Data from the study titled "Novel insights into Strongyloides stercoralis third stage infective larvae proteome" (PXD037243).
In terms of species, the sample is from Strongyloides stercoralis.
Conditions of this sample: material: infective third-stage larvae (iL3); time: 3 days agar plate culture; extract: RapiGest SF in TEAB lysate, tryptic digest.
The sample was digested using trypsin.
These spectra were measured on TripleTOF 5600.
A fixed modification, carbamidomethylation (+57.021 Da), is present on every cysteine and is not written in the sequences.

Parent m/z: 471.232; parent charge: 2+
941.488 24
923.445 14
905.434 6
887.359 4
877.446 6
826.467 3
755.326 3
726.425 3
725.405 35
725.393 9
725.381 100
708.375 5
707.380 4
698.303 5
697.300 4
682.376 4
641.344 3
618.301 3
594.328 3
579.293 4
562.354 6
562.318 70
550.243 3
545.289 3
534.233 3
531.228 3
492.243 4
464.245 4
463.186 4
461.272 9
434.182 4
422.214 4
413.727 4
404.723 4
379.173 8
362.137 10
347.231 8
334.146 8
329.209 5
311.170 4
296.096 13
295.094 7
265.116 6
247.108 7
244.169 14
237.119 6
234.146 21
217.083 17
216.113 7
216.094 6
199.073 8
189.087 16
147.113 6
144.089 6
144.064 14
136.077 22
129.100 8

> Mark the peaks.
147.113 = y_1 +K, 234.146 = y_2 +S, 347.231 = y_3 +I, 461.272 = y_4 +N, 562.318 = y_5 +T, 725.381 = y_6 +Y, 413.727 = y_7^2+ +T, 217.083 = b_2 +DT, 545.289 = y_5-NH3, 707.380 = y_6-H2O, 199.073 = b_2-H2O, 362.137 = b_3-H2O, 463.186 = b_4-H2O, 189.087 = a_2, 136.077 = Y immonium

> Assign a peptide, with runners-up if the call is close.
DTYTNISK
Chance of being right: 99%

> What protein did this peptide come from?
SCP domain-containing protein (A0AAF5DPE0), residues 162 to 169 (not unique: other genes encoding it, 1).

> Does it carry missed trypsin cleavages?
None present.

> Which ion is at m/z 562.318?
m/z 562.318: y_5, the last 5 residues (TNISK), charge 1+.

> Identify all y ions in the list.
y1, y2, y3, y4, y5, y6 and y7.